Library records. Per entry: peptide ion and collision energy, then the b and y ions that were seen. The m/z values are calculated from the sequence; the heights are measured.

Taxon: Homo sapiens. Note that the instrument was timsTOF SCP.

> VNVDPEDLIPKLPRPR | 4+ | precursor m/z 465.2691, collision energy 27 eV
{432.282, 99} <y7++>|{488.824, 14} <y8++>|{602.880, 100} <y10++>|{638.410, 32} <y5>|{715.928, 78} <y12++>|{863.557, 59} <y7>

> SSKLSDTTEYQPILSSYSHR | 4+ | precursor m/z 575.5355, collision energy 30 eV
{303.166, 28} <b3>|{312.178, 45} <y2>|{399.210, 74} <y3>|{416.250, 84} <b4>|{481.756, 82} <y8++>|{503.282, 46} <b5>|{530.283, 61} <y9++>|{556.759, 58} <b10++>|
{562.273, 89} <y4>|{618.309, 65} <b6>|{649.305, 80} <y5>|{669.315, 61} <b12++>|{719.357, 41} <b7>|{736.337, 100} <y6>|{740.365, 51} <y12++>|{820.405, 9} <b8>|
{849.421, 73} <y7>|{869.431, 24} <b16++>|{949.447, 64} <b9>|{962.505, 17} <y8>|{1059.558, 8} <y9>|{1112.511, 7} <b10>

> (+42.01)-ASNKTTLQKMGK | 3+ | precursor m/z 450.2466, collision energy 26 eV
{335.175, 28} <y3>|{403.234, 72} <y7++>|{453.758, 51} <y8++>|{463.270, 100} <y4>|{517.805, 15} <y9++>|{544.273, 23} <b5>|{573.303, 45} <b10++>|{591.328, 32} <y5>|
{618.342, 54} <y11++>|{645.320, 33} <b6>|{704.412, 34} <y6>|{805.460, 6} <y7>|{906.508, 22} <y8>|{1034.603, 16} <y9>

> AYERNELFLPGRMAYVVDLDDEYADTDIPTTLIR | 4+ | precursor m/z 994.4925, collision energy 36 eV
{288.203, 33} <y2>|{350.721, 75} <y6++>|{401.287, 49} <y3>|{407.263, 37} <y7++>|{438.714, 32} <b7++>|{502.335, 20} <y4>|{568.790, 49} <b9++>|{603.382, 45} <y5>|
{608.333, 33} <y11++>|{689.864, 38} <y12++>|{700.435, 100} <y6>|{754.386, 40} <y13++>|{813.519, 28} <y7>|{824.917, 45} <b14++>|{876.421, 19} <b7>|{928.546, 59} <y8>|
{955.983, 30} <b16++>|{983.468, 39} <y17++>|{1005.517, 11} <b17++>|{1023.489, 35} <b8>|{1029.594, 34} <y9>|{1063.030, 31} <b18++>|{1119.572, 27} <b19++>|{1136.573, 14} <b9>|
{1144.621, 31} <y10>|{1215.658, 5} <y11>

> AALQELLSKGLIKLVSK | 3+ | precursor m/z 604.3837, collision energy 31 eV
{234.145, 36} <y2>|{256.166, 36} <b3>|{287.700, 22} <y5++>|{333.213, 20} <y3>|{344.242, 32} <y6++>|{384.224, 21} <b4>|{429.295, 24} <y8++>|{446.297, 31} <y4>|
{493.342, 28} <y9++>|{513.267, 47} <b5>|{536.858, 53} <y10++>|{574.392, 46} <y5>|{593.400, 64} <y11++>|{626.351, 29} <b6>|{649.942, 94} <y12++>|{687.476, 38} <y6>|
{714.463, 100} <y13++>|{739.435, 12} <b7>|{739.969, 14} <b14++>|{778.493, 87} <y14++>|{800.560, 21} <y7>|{826.467, 30} <b8>|{835.035, 47} <y15++>|{857.582, 7} <y8>|
{870.553, 29} <y16++>|{985.677, 30} <y9>|{1011.583, 8} <b10>|{1072.709, 28} <y10>|{1124.667, 16} <b11>

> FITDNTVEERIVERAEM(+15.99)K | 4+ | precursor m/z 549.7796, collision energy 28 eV
{261.160, 50} <b2>|{439.724, 78} <y7++>|{494.228, 58} <y4>|{574.316, 36} <y9++>|{591.277, 75} <b5>|{638.838, 100} <y10++>|{650.329, 57} <y5>|{659.836, 49} <b11++>|
{703.359, 71} <y11++>|{709.370, 39} <b12++>|{752.893, 97} <y12++>|{779.372, 51} <y6>|{791.393, 23} <b7>|{803.417, 68} <y13++>|{851.942, 61} <b14++>|{860.438, 44} <y14++>|
{878.440, 18} <y7>|{917.952, 52} <y15++>|{968.476, 51} <y16++>

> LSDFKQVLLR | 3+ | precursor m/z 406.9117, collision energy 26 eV
{288.203, 65} <y2>|{401.287, 60} <y3>|{452.292, 79} <y7++>|{500.355, 65} <y4>|{553.322, 100} <y9++>|{628.414, 89} <y5>|{719.372, 40} <b6>|{756.509, 10} <y6>|
{903.577, 59} <y7>